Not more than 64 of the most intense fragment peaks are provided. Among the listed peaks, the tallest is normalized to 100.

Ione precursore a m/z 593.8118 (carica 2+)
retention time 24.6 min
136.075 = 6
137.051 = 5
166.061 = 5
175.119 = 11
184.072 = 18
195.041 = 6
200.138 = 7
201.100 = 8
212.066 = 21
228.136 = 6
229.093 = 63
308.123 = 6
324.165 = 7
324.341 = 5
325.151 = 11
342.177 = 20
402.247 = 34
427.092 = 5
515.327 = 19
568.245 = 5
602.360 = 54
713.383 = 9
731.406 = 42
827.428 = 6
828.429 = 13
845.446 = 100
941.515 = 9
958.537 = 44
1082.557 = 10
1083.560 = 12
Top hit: NNLNESLGGLR
Reliability: high
Theoretical neutral mass: 1185.6102 Da
Intensity explained: 85%
Protein: Ribosome-recycling factor (frr, A0A2A5TA57)
Protein positions: 18-28
Fragment assignments: 175.119 -> y1+, 200.138 -> int NL-CO, 201.100 -> a2+, 212.066 -> b2-NH3+, 228.136 -> int NL, 229.093 -> b2+, 324.165 -> b3-H2O+, 325.151 -> b3-NH3+, 342.177 -> b3+, 402.247 -> y4+, 515.327 -> y5+, 602.360 -> y6+, 713.383 -> y7-H2O+, 731.406 -> y7+, 827.428 -> y8-H2O+, 828.429 -> y8-NH3+, 845.446 -> y8+, 941.515 -> y9-NH3+, 958.537 -> y9+

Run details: This sample is of Eubacterium maltosivorans origin. Experimental condition: material: cells; medium: basal medium with 2.5 g/L peptone and 2.5 g/L yeast extract; time: late exponential phase. The digest was prepared with trypsin. Spectra were recorded on Orbitrap Exploris 480 using HCD fragmentation.